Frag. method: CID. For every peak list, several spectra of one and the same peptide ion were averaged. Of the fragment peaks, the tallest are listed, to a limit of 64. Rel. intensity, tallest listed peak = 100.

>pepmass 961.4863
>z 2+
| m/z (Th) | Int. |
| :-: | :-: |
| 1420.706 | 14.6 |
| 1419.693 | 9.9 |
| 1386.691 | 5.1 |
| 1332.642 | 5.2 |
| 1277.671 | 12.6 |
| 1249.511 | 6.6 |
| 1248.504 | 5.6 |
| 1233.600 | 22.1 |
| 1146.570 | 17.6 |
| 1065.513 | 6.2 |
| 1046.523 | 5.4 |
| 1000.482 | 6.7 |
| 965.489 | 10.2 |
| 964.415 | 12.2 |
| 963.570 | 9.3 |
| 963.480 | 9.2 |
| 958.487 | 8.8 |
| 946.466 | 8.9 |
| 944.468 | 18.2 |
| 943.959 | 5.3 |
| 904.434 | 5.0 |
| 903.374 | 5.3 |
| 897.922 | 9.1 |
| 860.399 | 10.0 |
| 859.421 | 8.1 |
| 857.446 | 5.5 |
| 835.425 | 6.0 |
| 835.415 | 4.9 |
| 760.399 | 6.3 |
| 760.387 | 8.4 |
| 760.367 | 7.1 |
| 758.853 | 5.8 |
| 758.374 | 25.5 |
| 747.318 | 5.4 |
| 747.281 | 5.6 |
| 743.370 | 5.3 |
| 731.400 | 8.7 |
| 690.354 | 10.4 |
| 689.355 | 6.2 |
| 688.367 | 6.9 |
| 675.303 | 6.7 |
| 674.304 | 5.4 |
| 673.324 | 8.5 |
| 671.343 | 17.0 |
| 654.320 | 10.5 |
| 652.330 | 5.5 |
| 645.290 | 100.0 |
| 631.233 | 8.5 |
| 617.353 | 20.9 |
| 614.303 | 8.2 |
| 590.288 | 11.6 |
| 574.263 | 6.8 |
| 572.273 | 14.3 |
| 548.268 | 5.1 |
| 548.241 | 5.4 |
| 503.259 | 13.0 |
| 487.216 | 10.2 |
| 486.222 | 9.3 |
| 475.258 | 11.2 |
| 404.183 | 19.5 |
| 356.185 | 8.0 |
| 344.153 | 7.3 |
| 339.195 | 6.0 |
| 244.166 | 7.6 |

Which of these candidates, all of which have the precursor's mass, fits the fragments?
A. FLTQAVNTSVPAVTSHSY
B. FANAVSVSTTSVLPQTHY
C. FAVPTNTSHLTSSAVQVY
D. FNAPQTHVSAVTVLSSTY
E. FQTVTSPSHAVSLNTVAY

Answer: B, FANAVSVSTTSVLPQTHY.

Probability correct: 0.99
Labelled peaks:
339.195 → int(LPQ)
356.185 → int(ANAV)
404.183 → b4
475.258 → a5
486.222 → b5-NH3
503.259 → b5
548.241 → y4
572.273 → b6-H2O
590.288 → b6
645.290 → y5
671.343 → b7-H2O
689.355 → b7
758.374 → y6
857.446 → y7
859.421 → b9-H2O
860.399 → b9-NH3
944.468 → y8
1065.513 → b11
1146.570 → y10
1233.600 → y11
1277.671 → b13
1419.693 → y13
1420.706 → y13 13C